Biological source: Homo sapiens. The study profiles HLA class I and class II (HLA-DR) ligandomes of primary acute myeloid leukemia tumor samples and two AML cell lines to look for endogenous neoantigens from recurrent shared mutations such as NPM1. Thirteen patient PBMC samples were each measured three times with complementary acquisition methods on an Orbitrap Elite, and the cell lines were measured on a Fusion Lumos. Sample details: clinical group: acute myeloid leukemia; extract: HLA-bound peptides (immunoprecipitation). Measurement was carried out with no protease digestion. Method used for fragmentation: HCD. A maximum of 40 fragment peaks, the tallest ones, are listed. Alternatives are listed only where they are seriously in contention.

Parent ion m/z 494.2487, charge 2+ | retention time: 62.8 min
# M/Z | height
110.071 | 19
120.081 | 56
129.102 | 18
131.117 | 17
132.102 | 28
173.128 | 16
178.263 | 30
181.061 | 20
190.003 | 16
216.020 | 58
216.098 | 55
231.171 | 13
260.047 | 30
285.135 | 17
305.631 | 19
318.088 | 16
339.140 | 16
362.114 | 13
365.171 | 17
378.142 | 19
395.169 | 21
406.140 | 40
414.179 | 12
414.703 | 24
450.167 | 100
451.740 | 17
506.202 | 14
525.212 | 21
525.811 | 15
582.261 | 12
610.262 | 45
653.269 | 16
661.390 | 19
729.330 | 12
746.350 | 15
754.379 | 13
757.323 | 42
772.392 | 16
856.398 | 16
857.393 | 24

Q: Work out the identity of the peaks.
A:
120.081  Imm-F
216.098  b2
610.262  b5
757.323  b6
132.102  y1
395.169  int. QEH
305.631  b5^2
110.071  Imm-H
772.392  y6
856.398  b7
754.379  y6-H2O
231.171  y2
582.261  a5
414.179  int. EHF
729.330  a6

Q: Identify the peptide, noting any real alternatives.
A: SQQEHFVL 95%

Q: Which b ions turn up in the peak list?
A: b2, b5, b6 and b7.

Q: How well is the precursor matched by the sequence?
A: Referenced to the computed m/z of 494.2483, the error is +0.7 ppm.

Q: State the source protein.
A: N-acetyltransferase ESCO2 (ESCO2, Q56NI9), residues 50 to 57.

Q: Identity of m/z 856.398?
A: m/z 856.398 is b7: the first 7 residues (SQQEHFV), charge 1+.